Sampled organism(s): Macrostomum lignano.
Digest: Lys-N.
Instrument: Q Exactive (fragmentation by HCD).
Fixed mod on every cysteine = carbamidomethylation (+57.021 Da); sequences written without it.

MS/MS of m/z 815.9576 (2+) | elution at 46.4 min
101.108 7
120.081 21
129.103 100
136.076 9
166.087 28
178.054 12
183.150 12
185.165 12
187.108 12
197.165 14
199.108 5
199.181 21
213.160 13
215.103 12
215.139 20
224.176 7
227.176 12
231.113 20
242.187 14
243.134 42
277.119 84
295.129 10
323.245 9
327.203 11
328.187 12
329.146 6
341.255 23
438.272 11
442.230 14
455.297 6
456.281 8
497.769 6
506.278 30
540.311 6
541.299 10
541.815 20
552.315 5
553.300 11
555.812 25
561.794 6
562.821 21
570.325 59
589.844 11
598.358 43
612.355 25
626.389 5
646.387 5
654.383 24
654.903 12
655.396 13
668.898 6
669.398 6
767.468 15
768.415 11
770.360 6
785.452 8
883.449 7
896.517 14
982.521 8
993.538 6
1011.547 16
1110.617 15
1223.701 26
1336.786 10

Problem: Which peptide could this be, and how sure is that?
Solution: KLVNDPTKDVLIEF
Match confidence: near certain

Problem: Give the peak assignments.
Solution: {"a1": 101.108, "imm(F)": 120.081, "y1": 166.087, "internal-LV-28": 185.165, "internal-DV-28": 187.108, "internal-PT": 199.108, "internal-LI-28": 199.181, "internal-LV": 213.160, "internal-DV": 215.103, "internal-IE-28": 215.139, "b2-18": 224.176, "internal-LI": 227.176, "b2": 242.187, "internal-IE": 243.134, "y2-18": 277.119, "y2": 295.129, "b3-18": 323.245, "internal-LVN": 327.203, "internal-DVL": 328.187, "internal-VND": 329.146, "b3": 341.255, "b4-17": 438.272, "internal-LVND": 442.230, "b4": 455.297, "internal-KDVL": 456.281, "b9-17^2+": 497.769, "b9^2+": 506.278, "internal-PTKDV": 541.299, "b5-18": 552.315, "b5-17": 553.300, "b10^2+": 555.812, "b5": 570.325, "b11^2+": 612.355, "internal-PTKDVL": 654.383, "b12^2+": 668.898, "b12^2+ isotope": 669.398, "b8": 896.517, "b9-18": 993.538, "b9": 1011.547, "b10": 1110.617, "b11": 1223.701, "b12": 1336.786}